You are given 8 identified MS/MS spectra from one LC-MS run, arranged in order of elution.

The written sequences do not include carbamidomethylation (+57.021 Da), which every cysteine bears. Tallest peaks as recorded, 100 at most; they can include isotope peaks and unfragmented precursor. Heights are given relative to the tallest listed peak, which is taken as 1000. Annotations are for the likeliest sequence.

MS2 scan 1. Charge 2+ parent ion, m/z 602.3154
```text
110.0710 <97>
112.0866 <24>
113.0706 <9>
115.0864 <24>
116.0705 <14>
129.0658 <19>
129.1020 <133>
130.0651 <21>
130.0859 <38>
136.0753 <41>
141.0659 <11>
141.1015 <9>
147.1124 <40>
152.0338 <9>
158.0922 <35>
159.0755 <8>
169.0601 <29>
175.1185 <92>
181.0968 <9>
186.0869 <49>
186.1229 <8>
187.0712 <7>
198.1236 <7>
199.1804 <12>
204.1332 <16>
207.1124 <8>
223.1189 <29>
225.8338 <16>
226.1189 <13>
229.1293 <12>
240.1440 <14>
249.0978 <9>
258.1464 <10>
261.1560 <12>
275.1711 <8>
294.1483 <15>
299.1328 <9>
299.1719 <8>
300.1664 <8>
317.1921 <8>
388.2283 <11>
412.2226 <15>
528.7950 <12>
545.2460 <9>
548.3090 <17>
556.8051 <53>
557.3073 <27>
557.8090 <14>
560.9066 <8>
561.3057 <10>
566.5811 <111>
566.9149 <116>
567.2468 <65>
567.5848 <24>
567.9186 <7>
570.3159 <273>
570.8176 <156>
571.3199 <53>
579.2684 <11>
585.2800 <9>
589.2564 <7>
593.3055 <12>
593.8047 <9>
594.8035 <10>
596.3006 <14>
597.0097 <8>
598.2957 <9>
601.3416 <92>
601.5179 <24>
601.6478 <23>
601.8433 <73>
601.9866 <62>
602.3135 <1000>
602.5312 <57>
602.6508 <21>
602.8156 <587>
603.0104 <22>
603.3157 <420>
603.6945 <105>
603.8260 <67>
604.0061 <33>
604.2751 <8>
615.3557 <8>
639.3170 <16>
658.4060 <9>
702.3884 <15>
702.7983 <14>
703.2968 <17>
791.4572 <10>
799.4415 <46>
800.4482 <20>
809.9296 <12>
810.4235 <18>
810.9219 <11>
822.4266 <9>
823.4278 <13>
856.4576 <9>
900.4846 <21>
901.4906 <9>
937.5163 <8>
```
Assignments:
R-NH3 immonium 112.0866
y1-NH3 158.0922
y1 175.1185
y2-NH3 229.1293
b2-CH4SO 240.1440
y3-NH3 300.1664
y3 317.1921
y4 388.2283
y10^2+ 528.7950
p-CH4SO^2+ 570.3159
p-CH4SO^2+ 13C 570.8176
p-CH4SO^2+ 13C2 571.3199
p-H2O^2+ 593.3055
p-H2O^2+ 13C 593.8047
p^2+ 602.3135
p^2+ 13C 602.8156
p^2+ 13C2 603.3157
y6 615.3557
b6-CH4SO 639.3170
y7 702.3884
y8 799.4415
y8 13C 800.4482
y9 900.4846
y9 13C 901.4906
Peptide call: M[+15.9949]RTPSNLAAAR (0.90)
Modifications: oxidation on M1 | Intensity explained: 59% | Protein's organism: Homo sapiens

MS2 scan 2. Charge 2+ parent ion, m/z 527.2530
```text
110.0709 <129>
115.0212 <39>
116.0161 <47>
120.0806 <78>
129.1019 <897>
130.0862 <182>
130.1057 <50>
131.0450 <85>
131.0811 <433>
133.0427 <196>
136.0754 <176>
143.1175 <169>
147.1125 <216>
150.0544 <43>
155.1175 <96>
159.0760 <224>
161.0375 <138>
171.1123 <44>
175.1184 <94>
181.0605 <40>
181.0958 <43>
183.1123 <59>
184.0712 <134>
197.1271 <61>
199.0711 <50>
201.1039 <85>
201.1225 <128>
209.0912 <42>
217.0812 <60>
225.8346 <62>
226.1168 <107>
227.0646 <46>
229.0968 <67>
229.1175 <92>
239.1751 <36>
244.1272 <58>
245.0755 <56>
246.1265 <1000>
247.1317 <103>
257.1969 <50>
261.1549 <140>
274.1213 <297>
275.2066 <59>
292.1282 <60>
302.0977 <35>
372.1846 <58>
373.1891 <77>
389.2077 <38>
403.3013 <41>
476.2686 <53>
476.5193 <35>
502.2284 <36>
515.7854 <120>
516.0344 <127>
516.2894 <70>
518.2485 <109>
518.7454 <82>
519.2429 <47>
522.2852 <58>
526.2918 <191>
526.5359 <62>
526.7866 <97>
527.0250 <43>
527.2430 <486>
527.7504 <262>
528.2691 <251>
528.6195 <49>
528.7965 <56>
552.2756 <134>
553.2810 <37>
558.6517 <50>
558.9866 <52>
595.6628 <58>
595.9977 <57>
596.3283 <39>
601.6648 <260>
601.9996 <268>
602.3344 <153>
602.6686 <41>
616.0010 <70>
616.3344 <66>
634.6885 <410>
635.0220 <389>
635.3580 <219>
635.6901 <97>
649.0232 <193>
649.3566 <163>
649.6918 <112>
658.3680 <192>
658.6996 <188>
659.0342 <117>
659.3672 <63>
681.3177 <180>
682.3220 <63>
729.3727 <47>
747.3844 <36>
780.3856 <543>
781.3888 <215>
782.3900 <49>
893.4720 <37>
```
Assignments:
y1-H2O 129.1019
y1-NH3 130.0862
y1-H2O 13C 130.1057
a1 133.0427
Y immonium 136.0754
y1 147.1125
y2-NH3 244.1272
a2 246.1265
a2 13C 247.1317
y2 261.1549
b2 274.1213
y3-NH3 372.1846
b3 373.1891
b4 502.2284
p-H2O^2+ 518.2485
p-H2O^2+ 13C 518.7454
p-H2O^2+ 13C2 519.2429
y4 552.2756
y4 13C 553.2810
y5 681.3177
y5 13C 682.3220
y6 780.3856
y6 13C 781.3888
y6 13C2 782.3900
y7 893.4720
Peptide call: CIVEYQNK (0.99)
Modifications: only the fixed ones | Intensity explained: 37% | Protein's organism: Homo sapiens

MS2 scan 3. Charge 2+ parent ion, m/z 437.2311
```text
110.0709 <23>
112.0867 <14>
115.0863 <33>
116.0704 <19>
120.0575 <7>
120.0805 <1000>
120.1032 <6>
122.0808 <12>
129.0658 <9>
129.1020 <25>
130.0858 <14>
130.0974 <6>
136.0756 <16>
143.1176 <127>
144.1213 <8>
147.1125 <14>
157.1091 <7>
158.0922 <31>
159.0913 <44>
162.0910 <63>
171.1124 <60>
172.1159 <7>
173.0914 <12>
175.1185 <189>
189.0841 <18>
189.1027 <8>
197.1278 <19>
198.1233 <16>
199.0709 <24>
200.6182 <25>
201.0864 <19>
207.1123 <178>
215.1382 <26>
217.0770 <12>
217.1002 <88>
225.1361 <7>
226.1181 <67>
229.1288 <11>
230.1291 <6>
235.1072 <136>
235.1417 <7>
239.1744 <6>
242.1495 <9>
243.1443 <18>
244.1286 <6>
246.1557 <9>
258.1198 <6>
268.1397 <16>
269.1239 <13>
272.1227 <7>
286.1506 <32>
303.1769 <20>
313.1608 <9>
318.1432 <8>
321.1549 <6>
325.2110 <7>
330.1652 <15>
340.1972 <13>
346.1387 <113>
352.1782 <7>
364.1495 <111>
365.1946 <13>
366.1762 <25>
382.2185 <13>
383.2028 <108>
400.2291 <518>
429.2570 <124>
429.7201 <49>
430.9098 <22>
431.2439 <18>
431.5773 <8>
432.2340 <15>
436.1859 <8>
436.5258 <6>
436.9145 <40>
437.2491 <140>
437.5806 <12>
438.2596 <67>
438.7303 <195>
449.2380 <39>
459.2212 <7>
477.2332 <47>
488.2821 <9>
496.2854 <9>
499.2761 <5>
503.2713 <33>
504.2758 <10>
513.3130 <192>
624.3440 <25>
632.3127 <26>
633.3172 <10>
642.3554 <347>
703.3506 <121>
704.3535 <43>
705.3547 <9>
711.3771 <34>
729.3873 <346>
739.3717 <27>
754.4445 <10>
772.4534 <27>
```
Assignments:
R-NH3 immonium 112.0867
a2 143.1176
a2 13C 144.1213
y1-H2O 157.1091
y1-NH3 158.0922
W immonium 159.0913
b2 171.1124
b2 13C 172.1159
y1 175.1185
b3 242.1495
y6^2+ 352.1782
y3 432.2340
y4 503.2713
y4 13C 504.2758
y5 632.3127
y5 13C 633.3172
y6 703.3506
y6 13C 704.3535
y6 13C2 705.3547
Peptide call: AVAEAAWR (0.90)
Modifications: none | Intensity explained: 14% | Protein's organism: Homo sapiens

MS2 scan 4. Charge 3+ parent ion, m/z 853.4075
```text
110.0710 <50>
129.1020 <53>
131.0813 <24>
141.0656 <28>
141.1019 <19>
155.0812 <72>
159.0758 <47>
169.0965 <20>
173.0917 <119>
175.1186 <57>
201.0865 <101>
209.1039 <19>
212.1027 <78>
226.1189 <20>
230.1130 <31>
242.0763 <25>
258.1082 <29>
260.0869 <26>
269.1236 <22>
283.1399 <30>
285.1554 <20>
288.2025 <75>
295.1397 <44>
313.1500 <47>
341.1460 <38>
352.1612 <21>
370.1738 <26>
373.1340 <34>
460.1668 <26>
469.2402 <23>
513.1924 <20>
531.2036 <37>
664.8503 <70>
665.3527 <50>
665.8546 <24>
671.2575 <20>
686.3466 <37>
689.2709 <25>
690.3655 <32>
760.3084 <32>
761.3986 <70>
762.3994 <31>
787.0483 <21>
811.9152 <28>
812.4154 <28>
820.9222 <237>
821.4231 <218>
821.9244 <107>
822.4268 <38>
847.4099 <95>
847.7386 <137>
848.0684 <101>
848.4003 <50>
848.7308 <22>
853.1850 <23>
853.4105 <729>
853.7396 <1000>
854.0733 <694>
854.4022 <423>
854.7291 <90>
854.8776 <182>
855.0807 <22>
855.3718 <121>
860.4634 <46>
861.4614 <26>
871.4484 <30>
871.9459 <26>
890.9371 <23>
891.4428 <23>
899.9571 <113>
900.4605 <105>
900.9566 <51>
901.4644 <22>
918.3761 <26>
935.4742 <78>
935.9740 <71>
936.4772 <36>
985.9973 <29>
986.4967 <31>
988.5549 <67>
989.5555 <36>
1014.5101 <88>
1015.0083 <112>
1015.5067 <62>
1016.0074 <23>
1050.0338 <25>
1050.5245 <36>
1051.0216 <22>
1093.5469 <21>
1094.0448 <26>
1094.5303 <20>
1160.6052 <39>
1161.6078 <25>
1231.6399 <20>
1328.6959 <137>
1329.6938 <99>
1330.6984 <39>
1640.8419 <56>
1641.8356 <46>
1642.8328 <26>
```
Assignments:
int. SA-CO 131.0813
int. SA-H2O 141.0656
int. PA-CO 141.1019
int. PG 155.0812
int. SA 159.0758
int. PA 169.0965
a2 173.0917
y1 175.1186
b2 201.0865
int. PGG 212.1027
int. PAG 226.1189
a3 230.1130
int. GDS-H2O 242.0763
b3 258.1082
int. GDS 260.0869
y2 288.2025
int. GTPG 313.1500
int. PAGD 341.1460
b4 373.1340
b5 460.1668
int. PAGDK 469.2402
b6-H2O 513.1924
b6 531.2036
y12^2+ 664.8503
y12^2+ 13C 665.3527
y12^2+ 13C2 665.8546
b8-H2O 671.2575
b8 689.2709
b9 760.3084
y6 761.3986
y6 13C 762.3994
y16-H2O^2+ 811.9152
y16-H2O^2+ 13C 812.4154
y16^2+ 820.9222
y16^2+ 13C 821.4231
y16^2+ 13C2 821.9244
y16^2+ 13C3 822.4268
p-H2O^3+ 847.4099
p-H2O^3+ 13C 847.7386
p-H2O^3+ 13C2 848.0684
p-H2O^3+ 13C3 848.4003
p^3+ 853.4105
p^3+ 13C 853.7396
p^3+ 13C2 854.0733
p^3+ 13C3 854.4022
y7 860.4634
y7 13C 861.4614
y17^2+ 871.4484
y17^2+ 13C 871.9459
y18^2+ 899.9571
y18^2+ 13C 900.4605
y18^2+ 13C2 900.9566
y18^2+ 13C3 901.4644
b11 918.3761
y19^2+ 935.4742
y19^2+ 13C 935.9740
y19^2+ 13C2 936.4772
y20^2+ 985.9973
y20^2+ 13C 986.4967
y8 988.5549
y8 13C 989.5555
y21^2+ 1014.5101
y21^2+ 13C 1015.0083
y21^2+ 13C2 1015.5067
y21^2+ 13C3 1016.0074
y22^2+ 1050.0338
y23^2+ 1093.5469
y23^2+ 13C 1094.0448
y10 1160.6052
y10 13C 1161.6078
y11 1231.6399
y12 1328.6959
y12 13C 1329.6938
y12 13C2 1330.6984
y16 1640.8419
y16 13C 1641.8356
y16 13C2 1642.8328
Peptide call: AEGDSAGTAGTPGGTPAGDKVASWELR (0.99)
Modifications: none | Intensity explained: 88% | Protein's organism: Homo sapiens

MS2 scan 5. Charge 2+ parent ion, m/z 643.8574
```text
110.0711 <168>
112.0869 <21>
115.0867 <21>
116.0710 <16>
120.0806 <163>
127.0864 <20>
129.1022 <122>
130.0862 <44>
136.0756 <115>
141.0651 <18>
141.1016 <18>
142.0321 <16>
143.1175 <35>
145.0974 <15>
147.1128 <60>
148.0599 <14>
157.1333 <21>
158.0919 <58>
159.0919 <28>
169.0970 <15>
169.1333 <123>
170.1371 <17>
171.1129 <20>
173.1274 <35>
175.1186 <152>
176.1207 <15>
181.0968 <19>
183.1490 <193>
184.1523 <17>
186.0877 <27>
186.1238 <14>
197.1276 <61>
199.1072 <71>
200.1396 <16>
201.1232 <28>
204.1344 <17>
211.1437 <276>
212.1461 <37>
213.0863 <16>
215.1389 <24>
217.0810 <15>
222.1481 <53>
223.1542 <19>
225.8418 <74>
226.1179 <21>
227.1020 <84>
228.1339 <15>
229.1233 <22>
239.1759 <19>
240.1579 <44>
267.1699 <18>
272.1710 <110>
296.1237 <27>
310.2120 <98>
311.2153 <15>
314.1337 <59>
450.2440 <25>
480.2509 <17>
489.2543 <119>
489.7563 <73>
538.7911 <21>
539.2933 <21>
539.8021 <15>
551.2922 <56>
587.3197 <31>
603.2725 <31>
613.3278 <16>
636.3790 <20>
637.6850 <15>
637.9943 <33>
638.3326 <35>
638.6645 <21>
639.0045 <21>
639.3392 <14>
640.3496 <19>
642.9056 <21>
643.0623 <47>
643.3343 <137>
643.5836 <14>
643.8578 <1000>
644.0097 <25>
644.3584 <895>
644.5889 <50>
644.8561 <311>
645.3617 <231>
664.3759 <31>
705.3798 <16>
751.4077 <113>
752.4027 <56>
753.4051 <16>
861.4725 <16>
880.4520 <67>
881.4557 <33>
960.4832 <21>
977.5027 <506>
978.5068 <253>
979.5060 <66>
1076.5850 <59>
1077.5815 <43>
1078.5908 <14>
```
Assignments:
R-NH3 immonium 112.0869
F immonium 120.0806
y1-NH3 158.0919
int. PV-CO 169.1333
int. PV-CO 13C 170.1371
int. SI-CO 173.1274
y1 175.1186
y1 13C 176.1207
a2 183.1490
a2 13C 184.1523
int. PV 197.1276
int. PE-CO 199.1072
int. SI 201.1232
b2 211.1437
b2 13C 212.1461
int. IT 215.1389
int. ES 217.0810
int. PE 227.1020
int. PES-H2O 296.1237
b3 310.2120
b3 13C 311.2153
int. PES 314.1337
y4 450.2440
y9-H2O^2+ 480.2509
y9^2+ 489.2543
y9^2+ 13C 489.7563
y10^2+ 538.7911
y10^2+ 13C 539.2933
y5 551.2922
y11^2+ 587.3197
p^2+ 643.8578
p^2+ 13C 644.3584
p^2+ 13C2 644.8561
p^2+ 13C3 645.3617
y6 664.3759
y7 751.4077
y8 880.4520
y8 13C 881.4557
y9-NH3 960.4832
y9 977.5027
y9 13C 978.5068
y9 13C2 979.5060
Peptide call: LPVPESITGFAR (0.99)
Modifications: none | Intensity explained: 73% | Protein's organism: Homo sapiens

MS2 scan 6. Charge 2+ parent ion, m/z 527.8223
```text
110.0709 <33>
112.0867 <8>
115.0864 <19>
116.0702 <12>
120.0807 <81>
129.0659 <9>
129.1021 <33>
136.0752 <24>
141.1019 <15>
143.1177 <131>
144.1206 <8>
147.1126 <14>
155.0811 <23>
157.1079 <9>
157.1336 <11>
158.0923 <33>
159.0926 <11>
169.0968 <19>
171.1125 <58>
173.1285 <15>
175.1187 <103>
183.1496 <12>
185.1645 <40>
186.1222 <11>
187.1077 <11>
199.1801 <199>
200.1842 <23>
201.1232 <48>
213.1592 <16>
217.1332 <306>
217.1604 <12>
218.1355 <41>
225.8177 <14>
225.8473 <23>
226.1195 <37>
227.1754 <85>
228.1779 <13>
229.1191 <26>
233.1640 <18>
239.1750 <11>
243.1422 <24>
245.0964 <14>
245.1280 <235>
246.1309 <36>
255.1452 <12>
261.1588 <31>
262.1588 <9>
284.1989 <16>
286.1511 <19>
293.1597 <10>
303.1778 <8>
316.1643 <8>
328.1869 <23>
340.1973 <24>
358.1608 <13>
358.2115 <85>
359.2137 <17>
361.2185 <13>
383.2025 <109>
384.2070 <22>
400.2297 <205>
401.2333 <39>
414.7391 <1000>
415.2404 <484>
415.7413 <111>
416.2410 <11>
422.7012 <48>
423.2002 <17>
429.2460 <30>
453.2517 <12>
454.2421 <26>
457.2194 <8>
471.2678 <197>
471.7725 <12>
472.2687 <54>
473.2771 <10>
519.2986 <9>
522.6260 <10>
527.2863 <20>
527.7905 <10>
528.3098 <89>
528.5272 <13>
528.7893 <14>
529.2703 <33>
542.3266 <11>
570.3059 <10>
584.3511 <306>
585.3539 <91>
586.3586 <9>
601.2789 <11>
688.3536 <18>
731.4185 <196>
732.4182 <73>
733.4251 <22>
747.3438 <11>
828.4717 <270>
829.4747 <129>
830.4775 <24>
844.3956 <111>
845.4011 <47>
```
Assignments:
R-NH3 immonium 112.0867
F immonium 120.0807
int. GA 129.0659
int. AP-CO 141.1019
int. PG 155.0811
y1-H2O 157.1079
y1-NH3 158.0923
int. AP 169.0968
y1 175.1187
a2 199.1801
a2 13C 200.1842
int. PF-CO 217.1332
int. PF-CO 13C 218.1355
int. APG 226.1195
b2 227.1754
b2 13C 228.1779
int. FL-CO 233.1640
int. PF 245.1280
int. PF 13C 246.1309
int. FL 261.1588
y3-NH3 286.1511
y3 303.1778
int. LPF 358.2115
int. LPF 13C 359.2137
y4-NH3 383.2025
y4-NH3 13C 384.2070
y4 400.2297
y4 13C 401.2333
y8^2+ 414.7391
y8^2+ 13C 415.2404
y8^2+ 13C2 415.7413
y8^2+ 13C3 416.2410
int. PFLA 429.2460
y5-NH3 454.2421
y5 471.2678
y5 13C 472.2687
y6 584.3511
y6 13C 585.3539
y6 13C2 586.3586
y7 731.4185
y7 13C 732.4182
y7 13C2 733.4251
y8 828.4717
y8 13C 829.4747
y8 13C2 830.4775
Peptide call: LLPFLAPGAR (0.99)
Modifications: none | Intensity explained: 79% | Protein's organism: Homo sapiens

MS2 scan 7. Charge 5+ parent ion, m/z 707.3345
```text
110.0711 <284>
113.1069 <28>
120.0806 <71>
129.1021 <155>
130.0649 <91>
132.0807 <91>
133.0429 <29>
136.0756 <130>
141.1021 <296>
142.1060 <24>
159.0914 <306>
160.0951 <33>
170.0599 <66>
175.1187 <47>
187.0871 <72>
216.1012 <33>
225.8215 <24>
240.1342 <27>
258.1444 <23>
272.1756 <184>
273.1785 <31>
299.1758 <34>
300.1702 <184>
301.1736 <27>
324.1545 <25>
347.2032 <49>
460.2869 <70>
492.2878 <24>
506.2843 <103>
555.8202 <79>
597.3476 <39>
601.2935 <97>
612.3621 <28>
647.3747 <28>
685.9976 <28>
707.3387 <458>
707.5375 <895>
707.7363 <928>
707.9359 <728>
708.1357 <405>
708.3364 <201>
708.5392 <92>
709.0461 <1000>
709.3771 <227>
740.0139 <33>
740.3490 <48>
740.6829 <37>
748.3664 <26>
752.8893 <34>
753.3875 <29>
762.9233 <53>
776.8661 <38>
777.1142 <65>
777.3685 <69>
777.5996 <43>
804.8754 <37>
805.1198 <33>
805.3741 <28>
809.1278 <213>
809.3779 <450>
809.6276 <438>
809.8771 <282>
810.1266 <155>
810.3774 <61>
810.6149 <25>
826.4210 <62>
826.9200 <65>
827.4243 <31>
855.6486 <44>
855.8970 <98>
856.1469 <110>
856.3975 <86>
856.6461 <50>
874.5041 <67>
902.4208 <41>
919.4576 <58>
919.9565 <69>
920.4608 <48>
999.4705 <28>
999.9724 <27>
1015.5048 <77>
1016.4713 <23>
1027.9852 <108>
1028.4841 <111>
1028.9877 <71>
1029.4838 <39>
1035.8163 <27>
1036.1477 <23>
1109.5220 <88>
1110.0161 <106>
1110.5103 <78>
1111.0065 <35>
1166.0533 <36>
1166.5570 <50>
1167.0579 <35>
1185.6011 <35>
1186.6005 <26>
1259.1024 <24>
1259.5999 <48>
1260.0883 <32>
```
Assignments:
H immonium 110.0711
F immonium 120.0806
C(cam) immonium 133.0429
Y immonium 136.0756
W immonium 159.0914
W immonium 13C 160.0951
y1 175.1187
a2 272.1756
a2 13C 273.1785
y5^2+ 299.1758
b2 300.1702
b2 13C 301.1736
y3 347.2032
y4 460.2869
y5 597.3476
p^5+ 707.3387
p^5+ 13C 707.5375
p^5+ 13C2 707.7363
p^5+ 13C3 707.9359
y17^3+ 740.0139
y17^3+ 13C 740.3490
y17^3+ 13C2 740.6829
y12^2+ 752.8893
y12^2+ 13C 753.3875
y13^2+ 826.4210
y13^2+ 13C 826.9200
y13^2+ 13C2 827.4243
y14^2+ 919.4576
y14^2+ 13C 919.9565
y14^2+ 13C2 920.4608
y15^2+ 999.4705
y15^2+ 13C 999.9724
b9 1016.4713
y16^2+ 1027.9852
y16^2+ 13C 1028.4841
y16^2+ 13C2 1028.9877
y16^2+ 13C3 1029.4838
y17^2+ 1109.5220
y17^2+ 13C 1110.0161
y17^2+ 13C2 1110.5103
y17^2+ 13C3 1111.0065
y18^2+ 1166.0533
y18^2+ 13C 1166.5570
y18^2+ 13C2 1167.0579
y10 1185.6011
y10 13C 1186.6005
y19^2+ 1259.1024
y19^2+ 13C 1259.5999
Peptide call: LWEDSAGEKWLYGCWFYRPNETFHLATR (0.99)
Modifications: only the fixed ones | Intensity explained: 50% | Protein's organism: Homo sapiens

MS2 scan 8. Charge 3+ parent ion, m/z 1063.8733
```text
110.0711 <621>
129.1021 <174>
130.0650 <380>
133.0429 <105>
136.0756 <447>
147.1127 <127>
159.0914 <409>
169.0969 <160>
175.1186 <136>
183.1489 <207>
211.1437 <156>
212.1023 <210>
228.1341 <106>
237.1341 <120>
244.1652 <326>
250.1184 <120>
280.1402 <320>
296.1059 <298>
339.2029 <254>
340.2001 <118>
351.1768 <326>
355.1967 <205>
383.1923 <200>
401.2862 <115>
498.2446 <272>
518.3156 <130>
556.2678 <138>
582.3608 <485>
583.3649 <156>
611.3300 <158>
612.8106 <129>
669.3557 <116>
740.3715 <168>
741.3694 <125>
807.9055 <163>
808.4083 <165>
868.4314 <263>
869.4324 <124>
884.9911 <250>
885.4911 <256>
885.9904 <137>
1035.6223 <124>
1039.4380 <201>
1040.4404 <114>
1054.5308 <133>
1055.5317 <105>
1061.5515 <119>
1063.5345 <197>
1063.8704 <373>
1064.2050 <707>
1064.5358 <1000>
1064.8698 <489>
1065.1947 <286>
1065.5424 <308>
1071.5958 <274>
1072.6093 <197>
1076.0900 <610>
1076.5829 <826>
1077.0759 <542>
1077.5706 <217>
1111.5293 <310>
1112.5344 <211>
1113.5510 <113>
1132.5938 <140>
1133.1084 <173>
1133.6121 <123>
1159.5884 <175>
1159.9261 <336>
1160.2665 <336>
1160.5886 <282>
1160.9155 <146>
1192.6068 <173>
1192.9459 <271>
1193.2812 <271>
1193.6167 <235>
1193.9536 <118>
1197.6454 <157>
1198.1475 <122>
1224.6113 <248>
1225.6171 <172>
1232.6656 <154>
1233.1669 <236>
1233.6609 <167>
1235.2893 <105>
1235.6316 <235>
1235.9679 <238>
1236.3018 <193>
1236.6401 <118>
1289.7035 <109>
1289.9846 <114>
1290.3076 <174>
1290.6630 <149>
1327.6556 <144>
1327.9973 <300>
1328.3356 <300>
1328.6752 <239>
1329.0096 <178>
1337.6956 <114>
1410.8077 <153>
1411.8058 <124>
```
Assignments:
a1 133.0429
Y immonium 136.0756
y1 175.1186
a2 296.1059
int. PNK 340.2001
int. PAVD 383.1923
y3 401.2862
y15^2+ 884.9911
y15^2+ 13C 885.4911
y15^2+ 13C2 885.9904
b9 1039.4380
b9 13C 1040.4404
p^3+ 1063.8704
p^3+ 13C 1064.2050
p^3+ 13C2 1064.5358
p^3+ 13C3 1064.8698
y19^2+ 1076.0900
y19^2+ 13C 1076.5829
y19^2+ 13C2 1077.0759
y19^2+ 13C3 1077.5706
y22^2+ 1232.6656
y22^2+ 13C 1233.1669
y22^2+ 13C2 1233.6609
y12 1410.8077
y12 13C 1411.8058
Peptide call: CYSDSLAEIPAVDPNFPNKPPLTFDIIR (0.90)
Modifications: only the fixed ones | Intensity explained: 34% | Protein's organism: Homo sapiens

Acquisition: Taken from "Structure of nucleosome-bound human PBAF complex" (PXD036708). Organism(s): Homo sapiens. Structural study of the recombinant 13-subunit human PBAF chromatin remodeling complex bound to an in vitro acetylated nucleosome in the ADP-BeF3 state. Cross-linking mass spectrometry of the PBAF-nucleosome complex supported cryo-EM model building; the three runs are repeat injections of one cross-linked sample. The digesting enzyme was trypsin. MS2 spectra: HCD, acquired on Q Exactive.